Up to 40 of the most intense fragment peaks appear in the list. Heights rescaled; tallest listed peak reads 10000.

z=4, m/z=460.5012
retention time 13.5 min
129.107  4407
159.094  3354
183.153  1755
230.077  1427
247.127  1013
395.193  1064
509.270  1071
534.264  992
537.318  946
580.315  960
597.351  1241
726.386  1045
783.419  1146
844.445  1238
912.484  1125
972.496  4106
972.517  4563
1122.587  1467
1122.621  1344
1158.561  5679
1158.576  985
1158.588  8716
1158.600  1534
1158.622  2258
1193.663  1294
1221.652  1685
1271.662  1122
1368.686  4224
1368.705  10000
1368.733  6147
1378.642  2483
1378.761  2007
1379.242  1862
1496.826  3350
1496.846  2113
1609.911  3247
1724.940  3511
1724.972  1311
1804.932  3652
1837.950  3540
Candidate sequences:
  NDIKPIWQRPSKEVE (99%)
Modified residues: none | Monoisotopic mass: 1837.9686 Da | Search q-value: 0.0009 | Protein: Endoplasmin (HSP90B1, P14625) | Position in protein: 337-351
Ion assignments:
m/z 1158.588: y9
m/z 1368.733: y11
m/z 972.517: y8
m/z 1724.940: y14
m/z 159.094: W immonium
m/z 1496.826: y12
m/z 1609.911: y13
m/z 230.077: b2
m/z 844.445: y7
m/z 1271.662: y10
m/z 247.127: y2
m/z 537.318: y13³⁺

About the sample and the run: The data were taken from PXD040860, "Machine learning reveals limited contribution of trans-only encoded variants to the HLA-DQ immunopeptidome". The sample was sourced from Homo sapiens. Enzyme: none (no digestion step). The mass spectrometer was TripleTOF 5600.